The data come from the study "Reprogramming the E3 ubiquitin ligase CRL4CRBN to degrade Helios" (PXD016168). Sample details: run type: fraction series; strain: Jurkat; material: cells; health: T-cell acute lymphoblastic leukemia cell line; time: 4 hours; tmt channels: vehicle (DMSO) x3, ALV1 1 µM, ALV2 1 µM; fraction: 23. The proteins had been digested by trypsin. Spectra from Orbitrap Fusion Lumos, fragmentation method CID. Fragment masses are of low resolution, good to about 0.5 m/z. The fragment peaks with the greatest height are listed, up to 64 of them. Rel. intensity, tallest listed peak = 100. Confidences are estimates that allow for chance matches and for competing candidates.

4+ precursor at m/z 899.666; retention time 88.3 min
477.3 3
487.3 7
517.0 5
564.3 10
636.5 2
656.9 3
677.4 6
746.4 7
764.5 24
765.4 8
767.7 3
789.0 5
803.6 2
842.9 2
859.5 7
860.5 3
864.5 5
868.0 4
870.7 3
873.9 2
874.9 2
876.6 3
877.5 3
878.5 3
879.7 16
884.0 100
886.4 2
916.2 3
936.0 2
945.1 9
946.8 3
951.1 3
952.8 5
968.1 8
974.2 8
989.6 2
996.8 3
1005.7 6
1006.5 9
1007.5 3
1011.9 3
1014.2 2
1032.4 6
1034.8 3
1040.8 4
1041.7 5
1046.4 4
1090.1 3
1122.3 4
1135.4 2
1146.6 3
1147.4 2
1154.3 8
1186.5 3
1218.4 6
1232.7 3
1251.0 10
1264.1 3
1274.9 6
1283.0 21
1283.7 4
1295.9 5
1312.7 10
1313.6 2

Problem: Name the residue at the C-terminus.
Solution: R (arginine).

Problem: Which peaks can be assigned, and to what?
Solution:
- y5, 477.3
- y6 +S, 564.3
- y7 +I, 677.4
- y8 +S, 764.5
- b5, 859.5
- b6 +F, 1006.5
- b8 +PE, 1232.7
- b17(2+), 1154.3
- b19(2+) +QE, 1283.0
- y9-H2O, 877.5
- b21(3+) or y25-H2O(3+), 945.1
- b22-H2O(3+) or b22-NH3(3+), 968.1
- y8+i, 765.4
- b5+i, 860.5
- b6+i, 1007.5

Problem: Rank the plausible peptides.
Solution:
#1 [TMT6plex]-EEEELFPESERPEM[Oxidation]LSEQEHMSISGSSAR | secure, 99%

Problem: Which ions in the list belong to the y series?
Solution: y5, y6, y7 and y8.

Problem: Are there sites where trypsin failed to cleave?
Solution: Zero.

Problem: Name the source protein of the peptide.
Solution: Poly(U)-binding-splicing factor PUF60 (PUF60, Q9UHX1), residues 420 to 448.